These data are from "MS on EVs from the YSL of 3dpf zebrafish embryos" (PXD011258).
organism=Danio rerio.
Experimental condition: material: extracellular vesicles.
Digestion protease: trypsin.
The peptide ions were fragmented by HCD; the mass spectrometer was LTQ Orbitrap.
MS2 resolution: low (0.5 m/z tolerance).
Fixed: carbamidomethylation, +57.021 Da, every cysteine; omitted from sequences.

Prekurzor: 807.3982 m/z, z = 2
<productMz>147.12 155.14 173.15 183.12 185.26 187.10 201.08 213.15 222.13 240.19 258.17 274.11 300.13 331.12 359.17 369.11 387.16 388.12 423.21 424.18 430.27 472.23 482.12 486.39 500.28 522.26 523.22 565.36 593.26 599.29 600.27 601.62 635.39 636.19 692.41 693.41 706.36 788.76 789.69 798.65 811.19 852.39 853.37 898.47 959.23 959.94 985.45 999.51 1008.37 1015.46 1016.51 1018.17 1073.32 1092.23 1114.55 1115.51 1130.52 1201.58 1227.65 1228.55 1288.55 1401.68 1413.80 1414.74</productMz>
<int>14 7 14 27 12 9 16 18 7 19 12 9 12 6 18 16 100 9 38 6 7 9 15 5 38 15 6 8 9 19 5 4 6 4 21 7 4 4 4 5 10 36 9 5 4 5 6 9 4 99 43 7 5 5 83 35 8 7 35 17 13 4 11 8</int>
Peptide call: [+42.0106]-ASGEIVYCGLVFEK - likely, 70%
Measured neutral mass: 1612.782 Da
Fragment ions: 147.12 = y1 | 173.15 = a2 | 183.12 = b2-H2O | 201.08 = b2 | 240.19 = b3-H2O | 258.17 = b3 or y2-H2O | 359.17 = a4 | 369.11 = b4-H2O | 387.16 = b4 | 388.12 = b4 M+1 | 423.21 = y3 | 424.18 = y3 M+1 | 472.23 = a5 | 482.12 = b5-H2O | 500.28 = b5 | 522.26 = y4 | 523.22 = y4 M+1 | 599.29 = b6 | 600.27 = b6 M+1 | 635.39 = y5 | 692.41 = y6 | 693.41 = y6 M+1 | 852.39 = y7 | 853.37 = y7 M+1 | 1015.46 = y8 | 1016.51 = y8 M+1 | 1114.55 = y9 | 1115.51 = y9 M+1 | 1227.65 = y10 | 1228.55 = y10 M+1 | 1413.80 = y12 | 1414.74 = y12 M+1